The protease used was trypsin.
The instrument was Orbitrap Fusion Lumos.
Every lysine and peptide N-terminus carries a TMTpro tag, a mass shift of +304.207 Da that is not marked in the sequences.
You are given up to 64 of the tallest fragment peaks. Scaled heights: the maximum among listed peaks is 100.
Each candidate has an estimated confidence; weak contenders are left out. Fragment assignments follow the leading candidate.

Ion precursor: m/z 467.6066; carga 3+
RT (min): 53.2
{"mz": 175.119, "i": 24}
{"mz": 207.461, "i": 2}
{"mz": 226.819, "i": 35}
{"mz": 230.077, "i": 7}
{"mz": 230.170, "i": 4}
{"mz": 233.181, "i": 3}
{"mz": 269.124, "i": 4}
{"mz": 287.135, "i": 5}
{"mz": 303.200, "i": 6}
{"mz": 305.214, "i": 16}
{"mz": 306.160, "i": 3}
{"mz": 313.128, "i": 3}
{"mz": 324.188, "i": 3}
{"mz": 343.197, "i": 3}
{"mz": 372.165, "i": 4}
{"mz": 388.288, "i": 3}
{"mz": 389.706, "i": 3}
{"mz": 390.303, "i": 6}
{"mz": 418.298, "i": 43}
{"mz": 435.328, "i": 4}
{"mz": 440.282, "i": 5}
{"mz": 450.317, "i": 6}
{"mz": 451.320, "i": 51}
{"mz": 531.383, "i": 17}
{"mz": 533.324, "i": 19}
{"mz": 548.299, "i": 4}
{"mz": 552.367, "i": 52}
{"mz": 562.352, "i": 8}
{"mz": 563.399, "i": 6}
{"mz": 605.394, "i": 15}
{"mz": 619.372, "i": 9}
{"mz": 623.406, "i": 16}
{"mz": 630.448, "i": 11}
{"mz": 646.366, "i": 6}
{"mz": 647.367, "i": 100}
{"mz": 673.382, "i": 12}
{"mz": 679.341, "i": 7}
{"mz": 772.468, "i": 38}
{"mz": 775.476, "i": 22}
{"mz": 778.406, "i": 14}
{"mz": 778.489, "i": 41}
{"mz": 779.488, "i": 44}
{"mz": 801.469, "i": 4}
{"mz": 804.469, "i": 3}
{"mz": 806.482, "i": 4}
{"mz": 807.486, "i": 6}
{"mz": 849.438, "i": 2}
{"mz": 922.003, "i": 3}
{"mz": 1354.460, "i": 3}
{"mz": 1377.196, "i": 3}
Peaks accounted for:
| m/z | ion |
|---|---|
| 230.077 | int DN |
| 303.200 | y3-H2O^2 |
| 305.214 | cleaved tag |
| 390.303 | a1 |
| 418.298 | b1 |
| 451.320 | y1 |
| 533.324 | b2 |
| 552.367 | y2 |
| 605.394 | y3-H2O |
| 619.372 | a3 |
| 623.406 | y3 |
| 647.367 | b3 |
| 778.406 | b4 |
| 849.438 | b5 |
Proposed peptide: LDNMATK, 99%
Mass error: -0.8 ppm; Bond coverage: 6 of 6; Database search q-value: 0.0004